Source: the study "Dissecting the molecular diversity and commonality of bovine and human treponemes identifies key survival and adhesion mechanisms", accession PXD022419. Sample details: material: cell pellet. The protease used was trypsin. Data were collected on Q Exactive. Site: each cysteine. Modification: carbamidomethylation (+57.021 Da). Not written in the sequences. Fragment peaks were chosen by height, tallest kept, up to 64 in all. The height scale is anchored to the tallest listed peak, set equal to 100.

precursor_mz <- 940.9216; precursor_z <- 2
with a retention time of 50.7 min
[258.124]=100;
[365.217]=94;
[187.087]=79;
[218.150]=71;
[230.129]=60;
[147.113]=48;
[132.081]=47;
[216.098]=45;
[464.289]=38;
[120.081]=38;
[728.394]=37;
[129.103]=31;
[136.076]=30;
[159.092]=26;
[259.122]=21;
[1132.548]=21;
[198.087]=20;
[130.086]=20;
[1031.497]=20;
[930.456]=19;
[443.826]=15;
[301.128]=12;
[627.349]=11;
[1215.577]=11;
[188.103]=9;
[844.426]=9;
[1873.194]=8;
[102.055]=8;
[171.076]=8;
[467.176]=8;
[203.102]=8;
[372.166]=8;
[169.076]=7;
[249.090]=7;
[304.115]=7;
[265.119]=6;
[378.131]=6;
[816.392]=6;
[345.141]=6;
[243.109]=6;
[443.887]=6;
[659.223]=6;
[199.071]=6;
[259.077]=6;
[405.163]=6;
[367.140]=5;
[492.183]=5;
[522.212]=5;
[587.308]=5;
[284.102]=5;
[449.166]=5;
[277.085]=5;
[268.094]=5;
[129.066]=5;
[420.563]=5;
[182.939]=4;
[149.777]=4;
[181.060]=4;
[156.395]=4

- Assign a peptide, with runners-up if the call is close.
  AWNTEM[Oxidation]TTSDTYVFAK (0.99)

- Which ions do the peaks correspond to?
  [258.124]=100 b(2);
[365.217]=94 y(3);
[187.087]=79 unassigned;
[218.150]=71 y(2);
[230.129]=60 a(2);
[147.113]=48 y(1);
[132.081]=47 unassigned;
[216.098]=45 int. NT;
[464.289]=38 y(4);
[120.081]=38 Imm-F;
[728.394]=37 y(6);
[129.103]=31 y(1)-18;
[136.076]=30 Imm-Y;
[159.092]=26 Imm-W;
[259.122]=21 unassigned;
[1132.548]=21 y(10);
[198.087]=20 int. NT-18;
[130.086]=20 y(1)-17;
[1031.497]=20 y(9);
[930.456]=19 y(8);
[443.826]=15 unassigned;
[301.128]=12 int. WN;
[627.349]=11 y(5);
[1215.577]=11 unassigned;
[188.103]=9 int. NT-28;
[844.426]=9 unassigned;
[1873.194]=8 unassigned;
[102.055]=8 Imm-E;
[171.076]=8 unassigned;
[467.176]=8 int. SDTY;
[203.102]=8 int. TT;
[372.166]=8 b(3);
[169.076]=7 unassigned;
[249.090]=7 int. M[Oxidation]T;
[304.115]=7 int. TSD;
[265.119]=6 int. TY;
[378.131]=6 int. TEM[Oxidation];
[816.392]=6 unassigned;
[345.141]=6 int. NTE;
[243.109]=6 unassigned;
[443.887]=6 unassigned;
[659.223]=6 unassigned;
[199.071]=6 unassigned;
[259.077]=6 int. EM[Oxidation]-18;
[405.163]=6 int. TTSD;
[367.140]=5 unassigned;
[492.183]=5 unassigned;
[522.212]=5 unassigned;
[587.308]=5 unassigned;
[284.102]=5 unassigned;
[449.166]=5 unassigned;
[277.085]=5 int. EM[Oxidation];
[268.094]=5 unassigned;
[129.066]=5 unassigned;
[420.563]=5 unassigned;
[182.939]=4 unassigned;
[149.777]=4 unassigned;
[181.060]=4 unassigned;
[156.395]=4 unassigned

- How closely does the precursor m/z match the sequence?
  A theoretical m/z of 940.9222 puts the error at -0.6 ppm.

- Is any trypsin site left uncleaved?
  The peptide contains none.